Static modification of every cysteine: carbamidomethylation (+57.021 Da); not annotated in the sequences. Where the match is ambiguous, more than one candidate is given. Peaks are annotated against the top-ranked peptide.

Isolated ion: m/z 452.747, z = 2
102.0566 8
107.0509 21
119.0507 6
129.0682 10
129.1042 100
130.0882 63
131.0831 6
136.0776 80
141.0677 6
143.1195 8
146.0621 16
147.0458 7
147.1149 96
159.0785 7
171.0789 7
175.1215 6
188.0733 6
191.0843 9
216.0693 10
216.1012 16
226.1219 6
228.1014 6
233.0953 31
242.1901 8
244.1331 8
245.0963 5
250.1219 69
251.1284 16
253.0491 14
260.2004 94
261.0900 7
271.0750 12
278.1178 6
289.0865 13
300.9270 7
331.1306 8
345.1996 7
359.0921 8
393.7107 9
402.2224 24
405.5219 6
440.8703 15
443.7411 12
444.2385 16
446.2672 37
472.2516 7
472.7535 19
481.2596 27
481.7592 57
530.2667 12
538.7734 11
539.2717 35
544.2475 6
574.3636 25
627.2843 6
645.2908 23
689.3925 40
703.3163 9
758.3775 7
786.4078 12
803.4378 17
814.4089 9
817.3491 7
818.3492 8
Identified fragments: 147.1149: y1; 260.2004: y2; 446.2672: y4; 574.3636: y5; 689.3925: y6; 345.1996: y6^2; 803.4378: y7; 402.2224: y7^2; 216.1012: b2; 331.1306: b3; 645.2908: b6; 758.3775: b7; 129.1042: y1-H2O; 130.0882: y1-NH3; 242.1901: y2-H2O; 786.4078: y7-NH3; 393.7107: y7-NH3^2; 627.2843: b6-H2O; 443.7411: parent-H2O^2; 102.0566: immonium E
Suggested sequence: TNDKGEIK
Posterior probability: 80%
Alternative assignments: TNDKGELK, 15%

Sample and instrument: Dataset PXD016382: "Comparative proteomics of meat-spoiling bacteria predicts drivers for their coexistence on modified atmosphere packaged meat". Experimental condition: material: bacterial cells; medium: meat simulation medium; time: exponential growth phase. Cleaved with trypsin. Instrument: Q Exactive HF-X; fragmentation: HCD.